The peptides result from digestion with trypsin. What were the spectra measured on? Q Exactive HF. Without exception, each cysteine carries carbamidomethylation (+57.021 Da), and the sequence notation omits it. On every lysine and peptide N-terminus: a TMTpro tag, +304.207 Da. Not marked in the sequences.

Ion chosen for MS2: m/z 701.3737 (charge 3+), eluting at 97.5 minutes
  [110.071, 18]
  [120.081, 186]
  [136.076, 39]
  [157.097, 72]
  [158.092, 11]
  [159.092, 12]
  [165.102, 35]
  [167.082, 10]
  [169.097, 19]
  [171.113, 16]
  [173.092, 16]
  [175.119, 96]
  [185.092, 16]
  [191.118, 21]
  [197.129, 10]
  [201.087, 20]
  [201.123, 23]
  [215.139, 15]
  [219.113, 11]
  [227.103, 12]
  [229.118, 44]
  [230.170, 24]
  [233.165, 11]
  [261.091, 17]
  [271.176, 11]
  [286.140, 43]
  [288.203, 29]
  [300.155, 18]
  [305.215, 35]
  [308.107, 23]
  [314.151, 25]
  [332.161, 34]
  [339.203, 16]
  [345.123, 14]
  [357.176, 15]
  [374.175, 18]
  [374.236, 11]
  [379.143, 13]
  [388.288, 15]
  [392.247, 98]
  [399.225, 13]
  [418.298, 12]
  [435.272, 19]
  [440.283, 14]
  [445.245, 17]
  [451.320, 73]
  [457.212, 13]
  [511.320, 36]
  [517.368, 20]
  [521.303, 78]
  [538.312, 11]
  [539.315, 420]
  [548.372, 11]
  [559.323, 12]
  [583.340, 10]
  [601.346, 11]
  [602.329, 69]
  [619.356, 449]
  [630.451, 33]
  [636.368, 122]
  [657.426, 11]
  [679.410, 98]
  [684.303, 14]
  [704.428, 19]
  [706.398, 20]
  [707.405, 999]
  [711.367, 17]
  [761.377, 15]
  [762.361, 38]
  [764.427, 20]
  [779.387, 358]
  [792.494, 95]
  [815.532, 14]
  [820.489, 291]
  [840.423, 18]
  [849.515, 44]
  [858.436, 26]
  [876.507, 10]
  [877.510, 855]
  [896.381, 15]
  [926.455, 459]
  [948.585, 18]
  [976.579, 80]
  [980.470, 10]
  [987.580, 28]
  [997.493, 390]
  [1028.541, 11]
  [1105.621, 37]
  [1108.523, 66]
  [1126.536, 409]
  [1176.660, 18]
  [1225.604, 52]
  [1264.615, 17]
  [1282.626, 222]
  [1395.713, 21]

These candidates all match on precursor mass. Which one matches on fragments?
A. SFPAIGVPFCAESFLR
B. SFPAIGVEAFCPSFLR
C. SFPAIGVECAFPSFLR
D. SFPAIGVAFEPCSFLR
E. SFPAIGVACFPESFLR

The answer is B. Per candidate, the matched b and y ions number 14 for A, 20 for B, 17 for C, 15 for D and 14 for E.

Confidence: very high
Interpreted peaks:
* 707.41 = b4
* 877.51 = b6
* 926.46 = y7
* 619.36 = y5
* 539.32 = b2
* 1126.54 = y9
* 997.49 = y8
* 779.39 = y6
* 820.49 = b5
* 1282.63 = y11
* 120.08 = imm(F)
* 636.37 = b3
* 392.25 = b1
* 679.41 = a4
* 175.12 = y1
* 792.49 = a5
* 976.58 = b7
* 521.30 = b2-H2O
* 157.10 = internal-GV
* 602.33 = y5-NH3
* 1108.52 = y9-H2O
* 1225.60 = y10
* 849.52 = a6
* 229.12 = internal-VE
* 286.14 = internal-GVE
* 762.36 = y6-NH3
* 1105.62 = b8
* 511.32 = a2
* 305.22 = whole tag
* 332.16 = internal-PSF
* 288.20 = y2
* 314.15 = internal-PSF-H2O
* 308.11 = internal-FC
* 201.12 = internal-VE-CO
* 191.12 = internal-AF-CO
* 1395.71 = y12
* 201.09 = internal-EA
* 169.10 = internal-PA
* 435.27 = y3
* 948.59 = a7
* 300.16 = internal-VEA
* 1176.66 = b9
* 445.25 = internal-PSFL
* 1264.62 = y11-H2O
* 185.09 = internal-PS
* 171.11 = internal-IG
* 339.20 = internal-PAIG
* 173.09 = internal-EA-CO
* 761.38 = y6-H2O
* 357.18 = internal-GVEA
* 345.12 = internal-CPS
* 379.14 = internal-AFC
* 399.23 = internal-IGVE
* 601.35 = y5-H2O
* 158.09 = y1-NH3
* 271.18 = y2-NH3
* 219.11 = internal-AF
* 980.47 = y8-NH3
* 167.08 = internal-PS-H2O